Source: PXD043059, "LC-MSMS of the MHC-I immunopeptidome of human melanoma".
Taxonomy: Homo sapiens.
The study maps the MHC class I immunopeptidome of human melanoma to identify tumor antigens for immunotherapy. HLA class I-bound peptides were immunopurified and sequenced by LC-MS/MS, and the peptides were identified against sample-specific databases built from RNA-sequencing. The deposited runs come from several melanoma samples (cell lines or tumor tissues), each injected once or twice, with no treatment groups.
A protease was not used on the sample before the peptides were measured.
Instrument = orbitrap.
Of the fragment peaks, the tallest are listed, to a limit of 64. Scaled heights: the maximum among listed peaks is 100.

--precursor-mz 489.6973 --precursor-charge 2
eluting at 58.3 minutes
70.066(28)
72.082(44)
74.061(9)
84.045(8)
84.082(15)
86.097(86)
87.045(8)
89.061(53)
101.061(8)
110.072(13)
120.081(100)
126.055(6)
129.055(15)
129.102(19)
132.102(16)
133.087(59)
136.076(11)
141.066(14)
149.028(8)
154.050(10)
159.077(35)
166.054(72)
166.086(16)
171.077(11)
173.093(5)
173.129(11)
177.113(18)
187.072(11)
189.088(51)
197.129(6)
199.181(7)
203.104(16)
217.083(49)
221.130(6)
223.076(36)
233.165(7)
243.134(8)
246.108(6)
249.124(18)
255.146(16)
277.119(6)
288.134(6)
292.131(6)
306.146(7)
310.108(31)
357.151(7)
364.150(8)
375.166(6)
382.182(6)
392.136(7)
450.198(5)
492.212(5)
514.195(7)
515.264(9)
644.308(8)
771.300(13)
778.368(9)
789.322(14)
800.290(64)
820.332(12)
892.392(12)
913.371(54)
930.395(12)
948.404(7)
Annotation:
166.05,y1 +M[Oxidation]
223.08,y2 +G
310.11,y3 +S
514.20,y5 +GF
217.08,b2 +SE
364.15,b3 +F
159.08,y2-64
246.11,y3-64
450.20,y5-64
189.09,a2
288.13,int. FTG-18
292.13,int. GFS
306.15,int. FTG
74.06,T immonium
84.05,E-18 immonium
120.08,F immonium
Leading candidate: SEFTGFSGM[Oxidation]
Est. probability: 0.99
Theoretical neutral mass: 977.3800 Da; Precursor error: -0.0 ppm; Bonds covered: 6 of 8; Protein match: Trafficking kinesin-binding protein 1 (TRAK1, Q9UPV9); Location: 554-562; Protein's organism: Homo sapiens; Precursor neutral mass: 977.380 Da; Order taken from the database: S1-E2, G5-F6